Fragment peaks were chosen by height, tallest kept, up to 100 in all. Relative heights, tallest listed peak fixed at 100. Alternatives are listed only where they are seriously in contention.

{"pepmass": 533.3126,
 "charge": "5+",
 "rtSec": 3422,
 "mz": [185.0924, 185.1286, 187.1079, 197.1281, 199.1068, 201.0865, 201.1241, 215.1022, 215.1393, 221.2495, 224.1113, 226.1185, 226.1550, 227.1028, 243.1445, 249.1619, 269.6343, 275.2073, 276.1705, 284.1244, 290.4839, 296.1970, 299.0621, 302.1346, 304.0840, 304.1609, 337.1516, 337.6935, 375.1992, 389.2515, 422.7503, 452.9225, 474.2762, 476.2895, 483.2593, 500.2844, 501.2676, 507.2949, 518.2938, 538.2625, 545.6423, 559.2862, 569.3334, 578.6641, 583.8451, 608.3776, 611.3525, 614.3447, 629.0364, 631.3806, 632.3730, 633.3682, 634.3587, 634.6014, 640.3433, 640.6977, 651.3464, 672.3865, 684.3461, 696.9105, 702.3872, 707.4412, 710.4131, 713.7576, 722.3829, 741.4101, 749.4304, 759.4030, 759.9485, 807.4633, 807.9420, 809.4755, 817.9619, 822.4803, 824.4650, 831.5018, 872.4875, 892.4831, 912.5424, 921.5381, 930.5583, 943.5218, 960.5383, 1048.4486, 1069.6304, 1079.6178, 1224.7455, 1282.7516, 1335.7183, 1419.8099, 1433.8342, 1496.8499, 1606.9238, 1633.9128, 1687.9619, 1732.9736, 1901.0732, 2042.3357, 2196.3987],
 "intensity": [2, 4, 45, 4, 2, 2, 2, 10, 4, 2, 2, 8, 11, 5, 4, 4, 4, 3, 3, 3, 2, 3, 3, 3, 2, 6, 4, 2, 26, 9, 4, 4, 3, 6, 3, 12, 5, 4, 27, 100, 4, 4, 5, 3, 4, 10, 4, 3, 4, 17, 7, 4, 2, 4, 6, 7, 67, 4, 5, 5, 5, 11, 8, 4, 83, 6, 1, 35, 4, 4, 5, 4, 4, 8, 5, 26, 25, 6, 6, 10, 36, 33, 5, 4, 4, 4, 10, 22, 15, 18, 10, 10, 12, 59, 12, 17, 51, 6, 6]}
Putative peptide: DVSPKPVVVKYGLNHVVSLIENKK (99%)
Modified residues: none
Molecular formula: C122H204N32O34
Calculated monoisotopic mass: 2661.5218 Da
Intensity explained: 35%
Peak assignments: 187.1079 = a2; 215.1022 = b2; 275.2073 = y2; 284.1244 = b3-H2O; 296.1970 = int PVV; 302.1346 = b3; 304.1609 = b6-NH3++; 389.2515 = y3; 500.2844 = y4-H2O; 501.2676 = y4-NH3; 518.2938 = y4; 583.8451 = y10++; 611.3525 = b17+++; 614.3447 = y5-NH3; 631.3806 = y5; 807.4633 = y14++; 822.4803 = b8; 831.5018 = y7; 912.5424 = y8-H2O; 921.5381 = b9; 930.5583 = y8; 1433.8342 = y13-NH3; 1496.8499 = b14; 1633.9128 = b15; 1732.9736 = b16; 1901.0732 = b18-H2O
Probable second peptide in the scan: FKLSPEGIAIYAER [z=3] - 276.1705 = b2; 375.1992 = y3; 476.2895 = b4; 538.2625 = y4; 651.3464 = y5; 702.3872 = b6; 722.3829 = y6; 759.4030 = b7; 872.4875 = b8; 892.4831 = y8; 943.5218 = b9

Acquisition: Sample organism: Candida albicans. Glass-bead lysis, then 12% SDS-PAGE with 8 gel fractions per lane and in-gel tryptic digestion. C18 nanoLC with a 92 min gradient on a Q Exactive, DDA top-10 HCD. Reinjections used exclusion lists of the most abundant peptides. The sample: strain: T0; genotype: wild type; material: cells; medium: YPD; time: exponential phase (OD 1.0-1.5). Peptides were produced with trypsin as the protease. Mass spectrometer: Q Exactive.